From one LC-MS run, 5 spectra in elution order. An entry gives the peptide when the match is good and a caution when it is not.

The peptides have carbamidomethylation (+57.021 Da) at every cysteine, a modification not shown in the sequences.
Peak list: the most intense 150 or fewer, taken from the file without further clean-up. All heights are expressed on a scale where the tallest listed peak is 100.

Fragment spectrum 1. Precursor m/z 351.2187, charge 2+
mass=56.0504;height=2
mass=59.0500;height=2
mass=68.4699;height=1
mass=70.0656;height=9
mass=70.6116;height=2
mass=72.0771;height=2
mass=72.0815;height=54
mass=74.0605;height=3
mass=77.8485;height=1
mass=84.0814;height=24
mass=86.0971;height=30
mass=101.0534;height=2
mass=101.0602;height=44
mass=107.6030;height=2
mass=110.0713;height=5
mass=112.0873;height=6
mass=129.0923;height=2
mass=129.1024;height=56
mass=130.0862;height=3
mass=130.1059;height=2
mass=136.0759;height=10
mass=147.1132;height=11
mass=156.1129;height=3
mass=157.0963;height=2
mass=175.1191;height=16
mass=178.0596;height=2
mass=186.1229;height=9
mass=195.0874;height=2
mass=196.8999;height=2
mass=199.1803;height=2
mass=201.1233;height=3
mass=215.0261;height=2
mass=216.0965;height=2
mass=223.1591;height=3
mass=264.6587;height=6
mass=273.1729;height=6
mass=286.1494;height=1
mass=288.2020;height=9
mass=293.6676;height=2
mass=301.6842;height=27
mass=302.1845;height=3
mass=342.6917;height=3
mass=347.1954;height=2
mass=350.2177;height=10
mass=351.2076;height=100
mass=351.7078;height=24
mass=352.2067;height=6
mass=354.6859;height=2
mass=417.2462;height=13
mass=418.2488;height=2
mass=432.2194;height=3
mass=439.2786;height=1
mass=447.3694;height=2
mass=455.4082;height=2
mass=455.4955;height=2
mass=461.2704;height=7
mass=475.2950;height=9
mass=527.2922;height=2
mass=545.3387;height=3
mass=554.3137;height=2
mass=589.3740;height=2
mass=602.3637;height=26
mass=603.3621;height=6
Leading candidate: no peptide assigned

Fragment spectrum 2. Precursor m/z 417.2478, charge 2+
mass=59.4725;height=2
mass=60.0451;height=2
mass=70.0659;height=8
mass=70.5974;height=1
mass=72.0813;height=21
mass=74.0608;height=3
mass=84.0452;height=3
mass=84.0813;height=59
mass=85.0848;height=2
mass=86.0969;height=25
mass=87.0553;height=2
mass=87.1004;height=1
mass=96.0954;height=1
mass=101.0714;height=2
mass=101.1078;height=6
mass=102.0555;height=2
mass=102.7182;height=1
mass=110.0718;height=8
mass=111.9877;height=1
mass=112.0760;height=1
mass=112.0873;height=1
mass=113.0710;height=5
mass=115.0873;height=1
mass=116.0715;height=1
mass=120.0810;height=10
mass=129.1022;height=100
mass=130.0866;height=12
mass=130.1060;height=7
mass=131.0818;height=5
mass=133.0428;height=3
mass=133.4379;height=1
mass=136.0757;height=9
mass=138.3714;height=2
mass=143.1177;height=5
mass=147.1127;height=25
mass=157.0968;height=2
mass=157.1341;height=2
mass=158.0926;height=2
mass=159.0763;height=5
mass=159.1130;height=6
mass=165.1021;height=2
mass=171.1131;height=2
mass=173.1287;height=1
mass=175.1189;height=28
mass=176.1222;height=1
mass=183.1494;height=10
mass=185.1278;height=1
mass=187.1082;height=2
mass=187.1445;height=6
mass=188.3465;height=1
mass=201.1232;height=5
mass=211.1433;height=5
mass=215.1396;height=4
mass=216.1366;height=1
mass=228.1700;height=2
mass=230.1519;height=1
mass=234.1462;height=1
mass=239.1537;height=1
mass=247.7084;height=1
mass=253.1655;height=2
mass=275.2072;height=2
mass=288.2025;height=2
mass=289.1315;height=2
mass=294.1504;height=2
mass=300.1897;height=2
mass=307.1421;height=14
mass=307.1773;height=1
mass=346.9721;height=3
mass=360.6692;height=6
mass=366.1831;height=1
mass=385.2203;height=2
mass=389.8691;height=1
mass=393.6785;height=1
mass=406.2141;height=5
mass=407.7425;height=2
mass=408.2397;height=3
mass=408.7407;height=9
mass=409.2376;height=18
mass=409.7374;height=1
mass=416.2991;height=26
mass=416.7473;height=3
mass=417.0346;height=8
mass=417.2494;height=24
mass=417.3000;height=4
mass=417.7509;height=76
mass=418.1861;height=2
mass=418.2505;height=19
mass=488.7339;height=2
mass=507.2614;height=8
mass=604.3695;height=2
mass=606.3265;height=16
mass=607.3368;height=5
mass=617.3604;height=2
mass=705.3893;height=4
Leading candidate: KVVTVCK
Confidence in the match: 0.95
Calculated monoisotopic mass: 832.4841 Da; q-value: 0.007
Assigned peaks: Imm-V 72.08, Imm-T 74.06, Imm-K-NH3 84.08, Imm-K-NH3 M+1 85.08, a1+ 101.11, y1-H2O+ 129.10, y1-NH3+ 130.09, y1-H2O+ M+1 130.11, Imm-C(cam) 133.04, y1+ 147.11, b2-NH3+ 211.14, b2+ 228.17, y2-H2O+ 289.13, internal VVT 300.19, y2+ 307.14, y3+ 406.21, precursor-H2O++ 408.24, precursor-NH3++ 408.74, precursor++ 417.25, y4+ 507.26, y5+ 606.33, y6+ 705.39

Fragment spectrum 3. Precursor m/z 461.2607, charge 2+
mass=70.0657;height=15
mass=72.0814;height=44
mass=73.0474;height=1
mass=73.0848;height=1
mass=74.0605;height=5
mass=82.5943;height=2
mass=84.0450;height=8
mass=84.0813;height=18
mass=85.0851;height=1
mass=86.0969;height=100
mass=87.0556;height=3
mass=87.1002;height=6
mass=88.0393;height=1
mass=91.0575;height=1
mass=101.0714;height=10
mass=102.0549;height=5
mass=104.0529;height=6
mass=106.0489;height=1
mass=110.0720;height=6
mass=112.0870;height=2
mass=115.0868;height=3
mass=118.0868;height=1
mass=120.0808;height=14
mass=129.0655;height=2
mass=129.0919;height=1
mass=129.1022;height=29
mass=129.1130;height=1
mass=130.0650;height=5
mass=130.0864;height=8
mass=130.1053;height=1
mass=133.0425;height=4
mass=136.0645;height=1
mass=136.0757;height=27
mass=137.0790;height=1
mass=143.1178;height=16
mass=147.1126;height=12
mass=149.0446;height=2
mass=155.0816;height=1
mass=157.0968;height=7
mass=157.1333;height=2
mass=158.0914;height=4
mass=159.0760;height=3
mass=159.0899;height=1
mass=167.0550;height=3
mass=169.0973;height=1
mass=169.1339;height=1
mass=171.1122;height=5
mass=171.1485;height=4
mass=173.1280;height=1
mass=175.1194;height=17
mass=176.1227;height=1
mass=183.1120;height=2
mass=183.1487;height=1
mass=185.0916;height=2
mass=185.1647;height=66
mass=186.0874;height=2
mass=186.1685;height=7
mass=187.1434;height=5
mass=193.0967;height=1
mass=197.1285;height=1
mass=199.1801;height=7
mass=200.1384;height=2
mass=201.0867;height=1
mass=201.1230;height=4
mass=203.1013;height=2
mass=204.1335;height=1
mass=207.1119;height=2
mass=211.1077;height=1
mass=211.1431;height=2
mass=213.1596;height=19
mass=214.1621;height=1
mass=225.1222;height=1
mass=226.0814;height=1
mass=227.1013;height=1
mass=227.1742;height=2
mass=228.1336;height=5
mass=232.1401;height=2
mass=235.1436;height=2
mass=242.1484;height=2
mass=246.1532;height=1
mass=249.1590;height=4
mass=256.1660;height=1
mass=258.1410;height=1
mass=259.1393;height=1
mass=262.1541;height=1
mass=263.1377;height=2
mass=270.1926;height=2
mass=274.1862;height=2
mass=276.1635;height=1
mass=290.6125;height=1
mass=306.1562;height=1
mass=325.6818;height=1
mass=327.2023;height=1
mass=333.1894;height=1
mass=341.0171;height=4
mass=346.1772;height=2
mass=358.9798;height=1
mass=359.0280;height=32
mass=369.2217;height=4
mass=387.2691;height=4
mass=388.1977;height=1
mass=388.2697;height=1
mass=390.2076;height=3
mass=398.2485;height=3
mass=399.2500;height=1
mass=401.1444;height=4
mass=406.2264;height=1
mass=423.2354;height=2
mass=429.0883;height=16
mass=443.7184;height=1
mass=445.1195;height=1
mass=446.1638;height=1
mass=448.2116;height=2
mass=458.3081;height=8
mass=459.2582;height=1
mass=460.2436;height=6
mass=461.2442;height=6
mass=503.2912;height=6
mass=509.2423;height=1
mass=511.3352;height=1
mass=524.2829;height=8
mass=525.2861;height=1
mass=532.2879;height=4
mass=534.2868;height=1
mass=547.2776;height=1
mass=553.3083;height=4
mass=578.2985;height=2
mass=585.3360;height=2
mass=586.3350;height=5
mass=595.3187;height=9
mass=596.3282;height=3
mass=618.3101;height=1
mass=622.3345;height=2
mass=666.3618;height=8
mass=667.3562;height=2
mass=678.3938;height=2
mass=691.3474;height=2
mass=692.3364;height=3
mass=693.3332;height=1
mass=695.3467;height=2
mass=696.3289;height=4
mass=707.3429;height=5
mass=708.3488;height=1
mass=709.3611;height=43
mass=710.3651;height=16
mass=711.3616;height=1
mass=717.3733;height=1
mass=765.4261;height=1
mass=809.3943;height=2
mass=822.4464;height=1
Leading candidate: VINATFTR
Confidence in the match: 0.75
Assigned peaks: Imm-V 72.08, Imm-V M+1 73.08, Imm-T 74.06, Imm-L/I 86.10, Imm-N 87.06, Imm-L/I M+1 87.10, Imm-R-NH3 112.09, Imm-F 120.08, Imm-R 129.11, y1-NH3+ 158.09, y1+ 175.12, y1+ M+1 176.12, a2+ 185.16, internal NA 186.09, a2+ M+1 186.17, internal IN-CO 200.14, b2+ 213.16, b2+ M+1 214.16, internal IN 228.13, y2-NH3+ 259.14, y2+ 276.16, b3+ 327.20, y6-H2O++ 346.18, y3+ 423.24, y4+ 524.28, y4+ M+1 525.29, y5-NH3+ 578.30, y5+ 595.32, y6-H2O+ 691.35, y6-NH3+ 692.34, y6+ 709.36, y6+ M+1 710.37, y7+ 822.45

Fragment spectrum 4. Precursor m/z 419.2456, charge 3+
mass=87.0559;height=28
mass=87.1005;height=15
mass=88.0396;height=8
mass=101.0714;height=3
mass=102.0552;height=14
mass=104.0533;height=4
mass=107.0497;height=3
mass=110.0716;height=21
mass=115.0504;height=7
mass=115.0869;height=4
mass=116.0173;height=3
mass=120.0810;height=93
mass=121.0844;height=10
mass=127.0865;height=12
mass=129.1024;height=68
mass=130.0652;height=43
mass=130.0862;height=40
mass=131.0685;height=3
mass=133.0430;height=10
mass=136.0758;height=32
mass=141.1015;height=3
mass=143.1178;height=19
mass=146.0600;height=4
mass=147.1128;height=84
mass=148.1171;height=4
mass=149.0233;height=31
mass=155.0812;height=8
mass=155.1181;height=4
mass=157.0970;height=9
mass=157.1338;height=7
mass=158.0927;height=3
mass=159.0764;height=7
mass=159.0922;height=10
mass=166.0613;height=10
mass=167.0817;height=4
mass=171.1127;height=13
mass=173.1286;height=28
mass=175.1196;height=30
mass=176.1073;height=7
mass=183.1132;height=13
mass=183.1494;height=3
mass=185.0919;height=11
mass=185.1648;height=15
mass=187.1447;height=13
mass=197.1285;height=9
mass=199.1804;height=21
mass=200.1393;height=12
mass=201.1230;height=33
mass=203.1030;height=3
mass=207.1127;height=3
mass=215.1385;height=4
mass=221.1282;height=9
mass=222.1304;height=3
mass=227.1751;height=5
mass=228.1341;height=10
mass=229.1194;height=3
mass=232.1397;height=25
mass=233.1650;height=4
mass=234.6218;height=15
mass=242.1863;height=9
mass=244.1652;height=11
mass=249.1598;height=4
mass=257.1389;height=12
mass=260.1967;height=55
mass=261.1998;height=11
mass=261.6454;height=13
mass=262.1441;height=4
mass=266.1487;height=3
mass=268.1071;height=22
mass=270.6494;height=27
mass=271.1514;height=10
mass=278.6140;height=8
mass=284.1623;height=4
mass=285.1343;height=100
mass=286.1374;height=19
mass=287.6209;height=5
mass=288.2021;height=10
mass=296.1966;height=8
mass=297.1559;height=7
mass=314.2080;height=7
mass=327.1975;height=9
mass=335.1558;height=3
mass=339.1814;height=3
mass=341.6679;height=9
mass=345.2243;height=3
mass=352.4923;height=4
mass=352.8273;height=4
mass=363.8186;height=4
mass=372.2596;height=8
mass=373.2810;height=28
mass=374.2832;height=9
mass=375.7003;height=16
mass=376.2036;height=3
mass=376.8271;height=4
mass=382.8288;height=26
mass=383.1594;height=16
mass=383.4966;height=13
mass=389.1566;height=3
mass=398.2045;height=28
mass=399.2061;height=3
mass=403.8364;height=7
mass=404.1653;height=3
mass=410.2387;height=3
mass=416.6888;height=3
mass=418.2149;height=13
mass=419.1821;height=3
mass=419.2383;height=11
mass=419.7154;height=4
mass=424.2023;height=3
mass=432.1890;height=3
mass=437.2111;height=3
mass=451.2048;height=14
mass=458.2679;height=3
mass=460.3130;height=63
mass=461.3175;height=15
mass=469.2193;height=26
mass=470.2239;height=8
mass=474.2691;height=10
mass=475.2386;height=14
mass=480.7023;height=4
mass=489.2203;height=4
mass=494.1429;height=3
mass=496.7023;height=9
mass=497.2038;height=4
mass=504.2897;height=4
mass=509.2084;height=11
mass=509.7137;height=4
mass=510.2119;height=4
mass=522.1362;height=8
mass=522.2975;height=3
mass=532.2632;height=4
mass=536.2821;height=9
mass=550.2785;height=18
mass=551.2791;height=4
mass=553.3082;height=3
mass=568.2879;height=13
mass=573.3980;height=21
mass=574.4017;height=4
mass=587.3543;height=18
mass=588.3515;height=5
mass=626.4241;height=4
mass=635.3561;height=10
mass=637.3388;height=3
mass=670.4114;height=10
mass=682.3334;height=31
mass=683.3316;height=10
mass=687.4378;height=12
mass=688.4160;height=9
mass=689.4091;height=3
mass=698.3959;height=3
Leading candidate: unassigned

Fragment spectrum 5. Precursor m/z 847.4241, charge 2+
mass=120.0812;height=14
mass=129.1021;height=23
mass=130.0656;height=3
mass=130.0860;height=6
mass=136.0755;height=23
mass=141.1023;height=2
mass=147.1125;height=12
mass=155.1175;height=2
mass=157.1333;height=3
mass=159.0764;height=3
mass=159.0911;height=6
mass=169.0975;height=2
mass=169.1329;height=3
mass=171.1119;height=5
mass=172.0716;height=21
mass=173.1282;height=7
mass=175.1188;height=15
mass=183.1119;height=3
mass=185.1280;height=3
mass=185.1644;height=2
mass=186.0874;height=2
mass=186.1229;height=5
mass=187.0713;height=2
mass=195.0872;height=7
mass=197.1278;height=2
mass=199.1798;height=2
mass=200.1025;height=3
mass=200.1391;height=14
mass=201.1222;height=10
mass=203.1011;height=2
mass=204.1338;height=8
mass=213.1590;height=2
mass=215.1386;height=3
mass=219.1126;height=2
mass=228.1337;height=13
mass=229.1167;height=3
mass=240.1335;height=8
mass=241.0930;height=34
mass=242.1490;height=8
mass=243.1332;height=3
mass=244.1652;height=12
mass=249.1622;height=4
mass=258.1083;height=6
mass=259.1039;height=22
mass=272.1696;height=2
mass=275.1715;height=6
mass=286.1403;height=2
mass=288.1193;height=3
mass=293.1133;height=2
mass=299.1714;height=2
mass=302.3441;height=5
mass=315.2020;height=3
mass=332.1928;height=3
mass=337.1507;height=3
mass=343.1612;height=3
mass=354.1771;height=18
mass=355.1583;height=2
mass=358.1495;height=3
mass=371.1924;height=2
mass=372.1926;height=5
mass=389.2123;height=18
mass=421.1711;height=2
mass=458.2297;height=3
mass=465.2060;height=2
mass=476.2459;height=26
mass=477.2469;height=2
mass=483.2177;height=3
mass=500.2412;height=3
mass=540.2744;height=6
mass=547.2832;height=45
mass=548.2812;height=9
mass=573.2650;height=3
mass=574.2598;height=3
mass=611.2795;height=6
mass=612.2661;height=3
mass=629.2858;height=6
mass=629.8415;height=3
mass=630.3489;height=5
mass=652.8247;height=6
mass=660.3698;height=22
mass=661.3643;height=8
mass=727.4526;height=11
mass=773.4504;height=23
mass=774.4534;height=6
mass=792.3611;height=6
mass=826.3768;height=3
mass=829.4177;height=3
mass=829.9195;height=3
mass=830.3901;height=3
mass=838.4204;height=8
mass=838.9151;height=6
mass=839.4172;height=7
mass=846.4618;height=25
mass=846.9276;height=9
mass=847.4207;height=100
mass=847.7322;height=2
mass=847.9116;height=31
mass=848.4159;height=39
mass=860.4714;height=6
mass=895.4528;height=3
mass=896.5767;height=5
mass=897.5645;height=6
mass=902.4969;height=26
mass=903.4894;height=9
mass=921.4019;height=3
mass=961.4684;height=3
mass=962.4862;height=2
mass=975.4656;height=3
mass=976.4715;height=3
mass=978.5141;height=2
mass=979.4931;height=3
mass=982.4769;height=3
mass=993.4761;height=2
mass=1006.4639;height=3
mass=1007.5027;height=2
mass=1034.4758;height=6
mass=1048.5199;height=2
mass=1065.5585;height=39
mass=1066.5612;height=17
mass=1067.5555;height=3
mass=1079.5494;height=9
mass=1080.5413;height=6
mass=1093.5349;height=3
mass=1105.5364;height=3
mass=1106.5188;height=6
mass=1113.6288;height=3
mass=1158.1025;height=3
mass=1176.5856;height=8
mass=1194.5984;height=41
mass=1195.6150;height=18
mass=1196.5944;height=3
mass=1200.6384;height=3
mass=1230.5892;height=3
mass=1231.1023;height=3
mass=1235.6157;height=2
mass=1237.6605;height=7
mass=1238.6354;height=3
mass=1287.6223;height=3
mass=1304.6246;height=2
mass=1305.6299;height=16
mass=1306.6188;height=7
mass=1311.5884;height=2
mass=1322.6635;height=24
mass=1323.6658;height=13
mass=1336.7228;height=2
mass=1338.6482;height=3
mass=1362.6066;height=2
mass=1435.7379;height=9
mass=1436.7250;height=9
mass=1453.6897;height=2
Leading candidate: no confident match

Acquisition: Enzyme used for proteolysis: trypsin.